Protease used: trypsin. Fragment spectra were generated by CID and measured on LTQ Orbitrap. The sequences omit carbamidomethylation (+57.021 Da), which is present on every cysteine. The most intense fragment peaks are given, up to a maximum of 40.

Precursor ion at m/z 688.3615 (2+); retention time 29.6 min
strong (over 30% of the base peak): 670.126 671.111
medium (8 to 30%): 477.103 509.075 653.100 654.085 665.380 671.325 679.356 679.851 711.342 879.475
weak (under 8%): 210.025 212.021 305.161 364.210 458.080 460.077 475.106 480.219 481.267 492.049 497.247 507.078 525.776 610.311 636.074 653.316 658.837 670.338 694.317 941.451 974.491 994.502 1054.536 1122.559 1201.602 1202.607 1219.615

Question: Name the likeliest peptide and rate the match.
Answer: RPQDVDMVIFR
Probability: 99%
Runners-up: none

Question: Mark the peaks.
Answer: 665.380 (y5), 679.851 (parent-NH3²⁺), 711.342 (b6), 679.356 (parent-H2O²⁺), 879.475 (y7), 497.247 (b4), 1219.615 (y10), 941.451 (b8), 1054.536 (b9), 994.502 (y8), 1202.607 (b10+i), 1201.602 (b10), 694.317 (b6-NH3), 1122.559 (y9), 364.210 (b3-H2O), 610.311 (y10²⁺), 305.161 (y2-NH3), 480.219 (b4-NH3)

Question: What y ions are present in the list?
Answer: y5, y7, y8, y9 and y10.

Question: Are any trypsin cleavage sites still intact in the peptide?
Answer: Count: 0.

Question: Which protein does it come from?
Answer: Isocitrate dehydrogenase [NADP] (icd, P65099), residues 133 to 143.

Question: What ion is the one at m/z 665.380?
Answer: Ion y5 is the peak at m/z 665.380: the last 5 residues (MVIFR), charge 1+.